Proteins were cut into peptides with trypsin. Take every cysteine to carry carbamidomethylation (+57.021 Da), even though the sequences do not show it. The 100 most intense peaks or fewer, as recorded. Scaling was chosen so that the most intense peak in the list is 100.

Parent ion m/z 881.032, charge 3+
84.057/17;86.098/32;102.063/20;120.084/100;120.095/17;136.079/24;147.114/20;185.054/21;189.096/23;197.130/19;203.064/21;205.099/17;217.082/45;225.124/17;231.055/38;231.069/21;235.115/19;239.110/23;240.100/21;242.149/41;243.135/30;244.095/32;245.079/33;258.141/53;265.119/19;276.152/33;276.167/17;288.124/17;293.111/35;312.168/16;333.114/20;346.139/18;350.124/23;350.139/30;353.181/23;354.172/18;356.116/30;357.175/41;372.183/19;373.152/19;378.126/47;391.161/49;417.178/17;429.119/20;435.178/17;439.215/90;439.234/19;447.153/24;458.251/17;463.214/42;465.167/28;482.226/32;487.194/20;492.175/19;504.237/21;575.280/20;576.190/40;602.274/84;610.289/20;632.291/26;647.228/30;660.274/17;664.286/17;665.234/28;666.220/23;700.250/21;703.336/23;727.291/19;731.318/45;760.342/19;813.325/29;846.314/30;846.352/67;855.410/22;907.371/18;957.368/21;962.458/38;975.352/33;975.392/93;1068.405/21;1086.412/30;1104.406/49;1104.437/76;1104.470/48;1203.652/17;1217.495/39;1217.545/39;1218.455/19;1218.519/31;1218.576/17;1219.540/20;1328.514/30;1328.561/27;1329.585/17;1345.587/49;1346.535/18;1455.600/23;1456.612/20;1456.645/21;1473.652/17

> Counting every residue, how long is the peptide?
Number of residues: 22.

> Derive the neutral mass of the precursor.
With 1.00728 as the proton mass, (m/z − 1.00728) × 3 = 2640.074 Da.

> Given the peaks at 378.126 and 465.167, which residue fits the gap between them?
Gap 87.041: serine (S), residue mass 87.032.

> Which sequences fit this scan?
DDFSEAFGGELQQLEEDEYYEK
Conf.: 99%

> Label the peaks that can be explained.
86.098 imm L/I
136.079 imm Y
147.114 y1
203.064 a2
258.141 y2-H2O
276.152 y2
350.139 a3
357.175 internal GGEL
378.126 b3
391.161 internal FGGE
439.215 y3
447.153 b4-H2O
465.167 b4
576.190 b5-H2O
602.274 y4
647.228 b6-H2O
664.286 y10-H2O²⁺
665.234 b6
731.318 y5
846.352 y6
957.368 y7-H2O
975.392 y7
1086.412 y8-H2O
1104.437 y8
1217.495 y9
1328.561 y10-NH3
1345.587 y10
1455.600 y11-H2O
1456.612 y11-H2O 13C
1473.652 y11

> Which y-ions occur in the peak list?
y1, y2, y3, y4, y5, y6, y7, y8, y9, y10 and y11.

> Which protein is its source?
DUF342 domain-containing protein (RGC63_06820, A0AAW9KQ98, Helicobacter pylori), residues 52 to 73; the same sequence is also encoded elsewhere (other genes: 12).

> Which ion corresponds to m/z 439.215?
Peak at m/z 439.215, assigned y3: the last 3 residues (YEK), charge 1+.